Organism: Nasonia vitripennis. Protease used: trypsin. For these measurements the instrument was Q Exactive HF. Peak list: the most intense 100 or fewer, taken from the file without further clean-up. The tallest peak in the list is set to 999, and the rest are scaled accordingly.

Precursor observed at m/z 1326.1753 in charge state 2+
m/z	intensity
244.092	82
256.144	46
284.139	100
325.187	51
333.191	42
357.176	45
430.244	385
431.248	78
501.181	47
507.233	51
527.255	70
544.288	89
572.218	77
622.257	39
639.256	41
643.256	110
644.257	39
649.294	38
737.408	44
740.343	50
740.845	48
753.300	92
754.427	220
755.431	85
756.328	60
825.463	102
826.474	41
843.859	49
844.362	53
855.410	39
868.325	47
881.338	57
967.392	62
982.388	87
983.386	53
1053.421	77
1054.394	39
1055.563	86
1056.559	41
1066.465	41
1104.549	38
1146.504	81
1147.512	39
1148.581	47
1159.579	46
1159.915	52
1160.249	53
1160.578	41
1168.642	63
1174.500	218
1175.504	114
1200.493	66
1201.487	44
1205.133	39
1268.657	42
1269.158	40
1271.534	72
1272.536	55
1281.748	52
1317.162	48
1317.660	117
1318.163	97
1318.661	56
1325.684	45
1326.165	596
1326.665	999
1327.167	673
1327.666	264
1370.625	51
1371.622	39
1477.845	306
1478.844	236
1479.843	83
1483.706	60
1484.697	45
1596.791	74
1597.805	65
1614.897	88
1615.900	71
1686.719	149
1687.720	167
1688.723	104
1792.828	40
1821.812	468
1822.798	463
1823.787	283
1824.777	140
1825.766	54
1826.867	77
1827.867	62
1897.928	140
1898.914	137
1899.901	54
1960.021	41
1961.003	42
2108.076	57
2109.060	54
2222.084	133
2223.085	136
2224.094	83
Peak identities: 333.191 (y2 +WK), 430.244 (y3 +P), 544.288 (y4 +N), 754.427 (y6 +PL), 825.463 (y7 +A), 1055.563 (y9 +TE), 1168.642 (y10 +L), 1477.845 (y13 +PVL), 1614.897 (y14 +H), 1960.021 (y17 +SEE), 1104.549 (y19++ +TF), 1268.657 (y22++ +QLS), 244.092 (b2 +DQ), 357.176 (b3 +L), 1174.500 (b10), 1271.534 (b11 +P), 1370.625 (b12 +V), 1483.706 (b13 +L), 1596.791 (b14 +L), 1826.867 (b16 +TE), 1897.928 (b17 +A), 2108.076 (b19 +PL), 2222.084 (b20 +N), 737.408 (y6-NH3), 527.255 (b5-H2O), 1146.504 (a10), 1317.162 (precursor-H2O++), 1317.660 (precursor-NH3++), 1326.165 (precursor++), 256.144 (int(PW-CO)), 284.139 (int(PW)), 325.187 (int(PLN)), 431.248 (y3 M+1), 755.431 (y6 M+1), 1056.559 (y9 M+1), 1147.512 (a10 M+1), 1175.504 (b10 M+1), 1269.158 (y22++ M+1), 1272.536 (b11 M+1), 1318.163 (precursor-NH3++ M+1), 1318.661 (precursor-NH3++ M+2), 1326.665 (precursor++ M+1), 1327.167 (precursor++ M+2), 1327.666 (precursor++ M+3), 1371.622 (b12 M+1), 1478.844 (y13 M+1), 1479.843 (y13 M+2), 1597.805 (b14 M+1), 1615.900 (y14 M+1), 1827.867 (b16 M+1), 2223.085 (b20 M+1), 2224.094 (b20 M+2)
Suggested sequence: DQLSTFSEEHPVLLTEAPLNPWK (very high, 99%)
Molecular formula: C121H183N29O38 | Calculated monoisotopic mass: 2650.3279 Da | Mass error: +3.1 ppm | Intensity explained: 63% | Bond coverage: 16 of 22 | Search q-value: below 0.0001 | Measured neutral mass: 2650.336 Da | Order not shown by the fragments: T5-F6, S7-E9, T15-E16, P18-L19, W22-K23